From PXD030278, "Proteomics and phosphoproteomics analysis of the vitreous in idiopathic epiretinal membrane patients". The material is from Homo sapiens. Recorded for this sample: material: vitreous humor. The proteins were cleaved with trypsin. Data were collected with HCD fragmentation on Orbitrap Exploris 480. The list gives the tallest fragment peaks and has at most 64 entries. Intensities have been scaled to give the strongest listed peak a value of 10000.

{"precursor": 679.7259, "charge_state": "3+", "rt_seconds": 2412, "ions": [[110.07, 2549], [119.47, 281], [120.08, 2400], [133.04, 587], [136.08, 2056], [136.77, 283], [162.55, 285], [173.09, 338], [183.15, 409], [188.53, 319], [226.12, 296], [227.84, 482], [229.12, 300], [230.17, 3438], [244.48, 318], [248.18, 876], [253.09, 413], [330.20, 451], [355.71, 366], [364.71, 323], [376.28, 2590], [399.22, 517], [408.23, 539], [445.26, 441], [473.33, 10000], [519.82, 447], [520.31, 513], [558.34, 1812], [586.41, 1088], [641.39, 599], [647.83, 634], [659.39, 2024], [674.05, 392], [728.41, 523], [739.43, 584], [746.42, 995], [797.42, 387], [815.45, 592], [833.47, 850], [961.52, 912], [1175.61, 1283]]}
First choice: [+229.1629]-SAGLTSSQVDLYIPK[+229.1629]
Est. probability: 99%
Mods: a TMT 6/10/11-plex tag on the N-terminus and a TMT 6/10/11-plex tag on K15; Molecular formula: C86[13C]8H155N19[15N]2O28; Cleavages seen: 10 of 14; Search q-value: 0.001; Protein's organism: Homo sapiens; Observed mass: 2036.156 Da
Assignments:
ion	m/z
immonium Y	136.08
internal-DL	229.12
intact tag	230.17
y1	376.28
b3	445.26
y2	473.33
b4	558.34
y3	586.41
b5	659.39
p-NH3³⁺	674.05
b6-H2O	728.41
b6	746.42
b7-H2O	815.45
b7	833.47
b8	961.52
b10	1175.61